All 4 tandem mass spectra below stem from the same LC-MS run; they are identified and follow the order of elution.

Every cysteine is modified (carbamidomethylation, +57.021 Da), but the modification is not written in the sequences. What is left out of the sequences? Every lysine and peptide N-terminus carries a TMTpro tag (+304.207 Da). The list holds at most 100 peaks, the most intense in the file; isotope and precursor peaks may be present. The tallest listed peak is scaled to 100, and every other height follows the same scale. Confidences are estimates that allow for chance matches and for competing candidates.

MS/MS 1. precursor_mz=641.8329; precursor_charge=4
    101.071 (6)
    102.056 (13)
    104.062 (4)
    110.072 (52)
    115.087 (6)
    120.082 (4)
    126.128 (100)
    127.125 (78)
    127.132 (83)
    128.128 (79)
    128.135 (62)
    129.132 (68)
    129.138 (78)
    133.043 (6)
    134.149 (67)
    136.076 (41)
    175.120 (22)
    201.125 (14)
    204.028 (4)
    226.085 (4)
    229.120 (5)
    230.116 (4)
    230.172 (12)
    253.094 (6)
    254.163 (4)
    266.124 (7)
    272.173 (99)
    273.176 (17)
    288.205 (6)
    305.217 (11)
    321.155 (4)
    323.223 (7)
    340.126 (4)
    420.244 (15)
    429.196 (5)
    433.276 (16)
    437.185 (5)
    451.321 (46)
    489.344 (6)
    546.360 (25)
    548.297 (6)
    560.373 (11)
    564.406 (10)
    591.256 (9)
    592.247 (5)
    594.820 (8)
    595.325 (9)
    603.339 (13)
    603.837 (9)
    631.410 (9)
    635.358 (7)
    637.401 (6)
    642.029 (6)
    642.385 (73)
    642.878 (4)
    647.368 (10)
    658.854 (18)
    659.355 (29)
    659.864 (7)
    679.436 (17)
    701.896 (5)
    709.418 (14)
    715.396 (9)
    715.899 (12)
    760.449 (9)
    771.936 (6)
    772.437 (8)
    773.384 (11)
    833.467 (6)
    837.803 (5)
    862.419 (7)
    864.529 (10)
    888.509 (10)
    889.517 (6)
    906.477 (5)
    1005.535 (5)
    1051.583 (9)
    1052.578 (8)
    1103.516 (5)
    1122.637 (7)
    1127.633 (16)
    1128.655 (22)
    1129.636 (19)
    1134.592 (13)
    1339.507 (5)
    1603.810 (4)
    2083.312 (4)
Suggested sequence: LAAAEQYHQILCPGPSHDPR
Estimated probability: 99%
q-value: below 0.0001 | Protein: Protein-lysine N-trimethyltransferase SMYD5 (Smyd5, Q3TYX3) | Order not shown by the fragments: L1-A2, P13-D18
Labelled peaks: 101.071 (immonium Q) | 102.056 (immonium E) | 110.072 (immonium H) | 126.128 (tag reporter) | 127.125 (tag reporter) | 127.132 (tag reporter) | 128.128 (tag reporter) | 128.135 (tag reporter) | 129.132 (tag reporter) | 129.138 (tag reporter) | 133.043 (immonium C(cam)) | 134.149 (tag reporter) | 136.076 (immonium Y) | 175.120 (y1) | 254.163 (y2-H2O) | 272.173 (y2) | 273.176 (y2 13C) | 305.217 (whole tag) | 340.126 (internal SHD) | 489.344 (b2) | 560.373 (b3) | 591.256 (internal PGPSHD) | 594.820 (b8²⁺) | 595.325 (b8²⁺ 13C) | 631.410 (b4) | 658.854 (b9²⁺) | 715.396 (b10²⁺) | 715.899 (b10²⁺ 13C) | 760.449 (b5) | 771.936 (b11²⁺) | 772.437 (b11²⁺ 13C) | 862.419 (y8) | 888.509 (b6) | 889.517 (b6 13C) | 1051.583 (b7) | 1052.578 (b7 13C)

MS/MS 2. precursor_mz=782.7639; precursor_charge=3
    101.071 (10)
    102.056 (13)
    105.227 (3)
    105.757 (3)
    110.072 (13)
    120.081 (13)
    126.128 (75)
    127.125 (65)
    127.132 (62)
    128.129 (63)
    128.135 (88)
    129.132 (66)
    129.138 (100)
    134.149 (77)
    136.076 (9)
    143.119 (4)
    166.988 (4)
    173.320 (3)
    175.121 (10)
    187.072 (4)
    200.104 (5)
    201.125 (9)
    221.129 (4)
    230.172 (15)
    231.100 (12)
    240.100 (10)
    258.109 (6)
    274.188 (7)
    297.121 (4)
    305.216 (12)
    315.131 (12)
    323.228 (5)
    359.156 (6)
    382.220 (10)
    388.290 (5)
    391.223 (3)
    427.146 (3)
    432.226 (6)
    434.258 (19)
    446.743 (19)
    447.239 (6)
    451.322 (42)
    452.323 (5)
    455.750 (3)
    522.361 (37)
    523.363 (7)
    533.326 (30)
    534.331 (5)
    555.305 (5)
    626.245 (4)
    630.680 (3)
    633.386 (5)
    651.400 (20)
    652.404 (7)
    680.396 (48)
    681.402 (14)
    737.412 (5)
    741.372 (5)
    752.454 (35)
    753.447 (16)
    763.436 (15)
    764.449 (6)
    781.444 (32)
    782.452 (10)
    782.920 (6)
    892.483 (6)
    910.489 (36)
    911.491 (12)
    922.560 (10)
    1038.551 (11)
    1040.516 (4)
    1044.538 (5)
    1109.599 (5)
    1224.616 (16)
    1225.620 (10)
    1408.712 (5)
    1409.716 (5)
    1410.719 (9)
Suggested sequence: EVFTEQADLSGITEAK
Estimated probability: 99%
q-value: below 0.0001 | Protein: Serine (or cysteine) peptidase inhibitor, clade A, member 3K (Serpina3k, A0A0R4J0I1) | Order not shown by the fragments: T4-E5, L9-S10, G11-I12
Labelled peaks: 101.071 (immonium Q) | 102.056 (immonium E) | 120.081 (immonium F) | 126.128 (tag reporter) | 127.125 (tag reporter) | 127.132 (tag reporter) | 128.129 (tag reporter) | 128.135 (tag reporter) | 129.132 (tag reporter) | 129.138 (tag reporter) | 134.149 (tag reporter) | 187.072 (internal AD) | 200.104 (internal QA) | 201.125 (internal LS) | 231.100 (internal TE) | 240.100 (internal EQ-H2O) | 258.109 (internal EQ) | 305.216 (whole tag) | 315.131 (internal QAD) | 359.156 (internal TEQ) | 434.258 (b1) | 451.322 (y1) | 452.323 (y1 13C) | 522.361 (y2) | 523.363 (y2 13C) | 533.326 (b2) | 534.331 (b2 13C) | 633.386 (y3-H2O) | 651.400 (y3) | 652.404 (y3 13C) | 680.396 (b3) | 681.402 (b3 13C) | 752.454 (y4) | 763.436 (b4-H2O) | 892.483 (b5-H2O) | 910.489 (b5) | 911.491 (b5 13C) | 922.560 (y6) | 1038.551 (b6) | 1109.599 (b7) | 1224.616 (b8) | 1225.620 (b8 13C)

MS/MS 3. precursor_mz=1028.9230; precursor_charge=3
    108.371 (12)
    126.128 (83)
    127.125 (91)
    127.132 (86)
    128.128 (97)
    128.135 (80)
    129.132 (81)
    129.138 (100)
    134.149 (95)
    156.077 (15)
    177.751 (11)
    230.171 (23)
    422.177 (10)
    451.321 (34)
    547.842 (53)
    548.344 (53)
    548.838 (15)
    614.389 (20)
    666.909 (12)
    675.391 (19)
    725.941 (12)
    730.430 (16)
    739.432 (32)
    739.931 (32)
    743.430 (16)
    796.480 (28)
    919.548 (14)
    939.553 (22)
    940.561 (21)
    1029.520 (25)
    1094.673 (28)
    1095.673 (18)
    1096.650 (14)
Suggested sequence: KEIDPGTQLYTVTSSLEYK
Estimated probability: 90%
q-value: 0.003 | Protein: CD166 antigen (Alcam, Q61490) | Order not shown by the fragments: K1-D4, P5-Q8, L9-L16
Labelled peaks: 126.128 (tag reporter) | 127.125 (tag reporter) | 127.132 (tag reporter) | 128.128 (tag reporter) | 128.135 (tag reporter) | 129.132 (tag reporter) | 129.138 (tag reporter) | 134.149 (tag reporter) | 451.321 (y1) | 547.842 (b4²⁺) | 548.344 (b4²⁺ 13C) | 614.389 (y2) | 730.430 (b8-H2O²⁺) | 739.432 (b8²⁺) | 739.931 (b8²⁺ 13C) | 743.430 (y3) | 1094.673 (b4) | 1095.673 (b4 13C)

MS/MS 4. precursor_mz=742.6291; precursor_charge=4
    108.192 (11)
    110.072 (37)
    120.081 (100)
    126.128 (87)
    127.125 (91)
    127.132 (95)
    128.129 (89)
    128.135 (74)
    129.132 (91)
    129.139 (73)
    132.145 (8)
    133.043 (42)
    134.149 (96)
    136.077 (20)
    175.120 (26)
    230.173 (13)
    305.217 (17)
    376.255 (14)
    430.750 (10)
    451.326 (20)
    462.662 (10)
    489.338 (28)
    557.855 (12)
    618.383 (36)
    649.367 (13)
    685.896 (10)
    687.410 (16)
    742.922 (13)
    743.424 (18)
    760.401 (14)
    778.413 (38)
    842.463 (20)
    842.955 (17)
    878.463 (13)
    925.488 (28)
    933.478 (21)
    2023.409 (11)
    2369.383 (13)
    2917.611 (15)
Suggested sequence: ALECFCQAASEVGKEEFLDR
Estimated probability: 90%
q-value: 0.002 | Protein: Nuclear pore complex protein Nup160 (Nup160, Q9Z0W3) | Order not shown by the fragments: C6-A8, A9-V12, G13-D19
Labelled peaks: 120.081 (immonium F) | 126.128 (tag reporter) | 127.125 (tag reporter) | 127.132 (tag reporter) | 128.129 (tag reporter) | 128.135 (tag reporter) | 129.132 (tag reporter) | 129.139 (tag reporter) | 132.145 (tag reporter) | 133.043 (immonium C(cam)) | 134.149 (tag reporter) | 175.120 (y1) | 305.217 (whole tag) | 376.255 (b1) | 489.338 (b2) | 618.383 (b3) | 649.367 (y8²⁺) | 760.401 (b4-H2O) | 778.413 (b4) | 842.463 (y12²⁺) | 925.488 (b5) | 933.478 (y14-NH3²⁺)

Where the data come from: Material from Mus musculus was analysed. Recorded for this sample: material: medial prefrontal cortex. For digestion, trypsin was used. Instrument of acquisition: Orbitrap Fusion Lumos.